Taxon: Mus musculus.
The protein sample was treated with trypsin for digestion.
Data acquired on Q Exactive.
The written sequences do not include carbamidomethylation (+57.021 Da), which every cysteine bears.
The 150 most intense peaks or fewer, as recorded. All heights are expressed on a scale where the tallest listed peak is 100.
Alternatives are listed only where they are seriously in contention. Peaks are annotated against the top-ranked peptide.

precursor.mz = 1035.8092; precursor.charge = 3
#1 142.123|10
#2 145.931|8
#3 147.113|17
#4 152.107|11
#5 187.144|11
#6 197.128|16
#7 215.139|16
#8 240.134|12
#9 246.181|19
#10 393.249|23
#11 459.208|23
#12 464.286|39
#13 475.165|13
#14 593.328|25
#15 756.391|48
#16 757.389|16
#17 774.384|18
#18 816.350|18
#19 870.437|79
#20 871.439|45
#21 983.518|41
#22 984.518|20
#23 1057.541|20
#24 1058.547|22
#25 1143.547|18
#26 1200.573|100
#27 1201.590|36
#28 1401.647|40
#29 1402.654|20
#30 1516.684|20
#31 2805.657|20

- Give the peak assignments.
  147.113 y1, 246.181 y2, 393.249 y3, 197.128 y3²⁺, 464.286 y4, 593.328 y5, 756.391 y6, 870.437 y7, 983.518 y8, 1143.547 y9, 1200.573 y10, 1401.647 y12, 1516.684 y13, 215.139 b2, 459.208 b4, 1057.541 b9, 187.144 a2, 475.165 TEDE internal, 757.389 y6 iso1, 871.439 y7 iso1, 984.518 y8 iso1, 1058.547 b9 iso1, 1402.654 y12 iso1

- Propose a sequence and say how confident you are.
    LTEDEVEKLM(ox)AGQEDSNGCINYEAFVK: 0.99

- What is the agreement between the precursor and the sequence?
  Since the calculated m/z is 1035.8058, the error works out to +3.3 ppm.